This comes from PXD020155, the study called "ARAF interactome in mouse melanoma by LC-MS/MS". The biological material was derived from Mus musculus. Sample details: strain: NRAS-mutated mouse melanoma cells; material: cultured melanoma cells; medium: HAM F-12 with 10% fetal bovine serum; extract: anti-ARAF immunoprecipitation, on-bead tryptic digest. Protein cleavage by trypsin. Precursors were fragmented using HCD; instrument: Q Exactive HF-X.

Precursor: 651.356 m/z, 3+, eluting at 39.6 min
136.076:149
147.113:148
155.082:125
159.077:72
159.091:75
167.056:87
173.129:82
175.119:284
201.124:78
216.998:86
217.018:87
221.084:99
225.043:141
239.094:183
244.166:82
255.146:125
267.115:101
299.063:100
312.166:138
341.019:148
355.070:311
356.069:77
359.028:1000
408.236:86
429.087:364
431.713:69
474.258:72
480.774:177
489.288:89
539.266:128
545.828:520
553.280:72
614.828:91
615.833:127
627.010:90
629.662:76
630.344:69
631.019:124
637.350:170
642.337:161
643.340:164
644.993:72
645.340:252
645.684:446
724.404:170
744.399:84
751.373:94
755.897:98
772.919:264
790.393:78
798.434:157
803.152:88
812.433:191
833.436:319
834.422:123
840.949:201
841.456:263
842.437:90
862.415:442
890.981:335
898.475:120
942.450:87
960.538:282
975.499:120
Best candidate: GPPRGGPGGELPRGPAGLGPR
Chance of being right: 99%
Mods: none
Theoretical neutral mass: 1951.0500 Da
Intensity explained: 46%
Backbone bonds with an ion: 11 of 20
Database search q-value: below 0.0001
Protein: Eukaryotic translation initiation factor 4 gamma 1 (Eif4g1, Q6NZJ6)
Protein positions: 686-706
Precursor neutral mass: 1951.046 Da
Peak labels: y1 (175.119); y8 (724.404); y10^2+ (489.288); y11^2+ (545.828); y16^2+ (744.399); y17^2+ (772.919); b2 (155.082); b4 (408.236); b10 (862.415); b10^2+ (431.713); b11 (975.499); b13^2+ (614.828); b14^2+ (643.340); b17^2+ (755.897); b18^2+ (812.433); b19^2+ (840.949); y2-17 (255.146); y3-17 (312.166); y10-17 (960.538); y10-17^2+ (480.774); y13-17^2+ (630.344); y19-17^2+ (890.981); a10 (834.422); precursor-17^3+ (645.684); b19^2+ 13C (841.456)